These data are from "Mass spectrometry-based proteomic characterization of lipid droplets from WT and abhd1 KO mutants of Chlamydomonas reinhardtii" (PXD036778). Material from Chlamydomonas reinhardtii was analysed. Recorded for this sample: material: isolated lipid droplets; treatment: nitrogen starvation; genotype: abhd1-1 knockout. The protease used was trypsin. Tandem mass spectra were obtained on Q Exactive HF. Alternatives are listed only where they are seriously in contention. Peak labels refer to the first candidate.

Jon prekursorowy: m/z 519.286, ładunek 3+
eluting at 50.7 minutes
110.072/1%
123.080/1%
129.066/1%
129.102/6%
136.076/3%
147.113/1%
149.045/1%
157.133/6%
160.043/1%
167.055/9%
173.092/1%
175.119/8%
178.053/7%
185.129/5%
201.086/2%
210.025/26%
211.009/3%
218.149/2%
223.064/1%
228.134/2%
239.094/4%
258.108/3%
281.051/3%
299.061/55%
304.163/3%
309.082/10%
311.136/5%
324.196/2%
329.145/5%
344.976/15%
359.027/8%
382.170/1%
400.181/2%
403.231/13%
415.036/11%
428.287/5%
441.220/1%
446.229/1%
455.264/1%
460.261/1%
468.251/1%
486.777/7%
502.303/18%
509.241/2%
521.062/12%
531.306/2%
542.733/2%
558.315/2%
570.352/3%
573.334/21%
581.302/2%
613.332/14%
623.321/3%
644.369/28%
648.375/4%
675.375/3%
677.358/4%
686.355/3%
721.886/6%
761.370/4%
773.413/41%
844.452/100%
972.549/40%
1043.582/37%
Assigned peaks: 175.12 y1, 304.16 y2, 403.23 y3, 502.30 y4, 573.33 y5, 644.37 y6, 773.41 y7, 844.45 y8, 972.55 y9, 486.78 y9^2+, 1043.58 y10, 686.36 y13^2+, 721.89 y14^2+, 185.13 b2, 613.33 y12-NH3^2+, 677.36 y13-H2O^2+, 157.13 a2, 173.09 internal-AE-CO, 201.09 internal-AE, 258.11 internal-EQ, 311.14 internal-AEQ-H2O, 329.15 internal-AEQ, 400.18 internal-AEQA
Best match: LAEQAAKAEAAVVER
Match probability: 0.99
Modified residues: none
Formula: C66H114N20O23
Matched intensity: 62%
Bonds covered: 12 of 14
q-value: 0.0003
Protein: Uncharacterized protein (CHLRE_17g707900v5, A8IR98)
Protein positions: 177-191
Species: Chlamydomonas reinhardtii
Measured neutral mass: 1554.836 Da
Order not shown by the fragments: E3-A5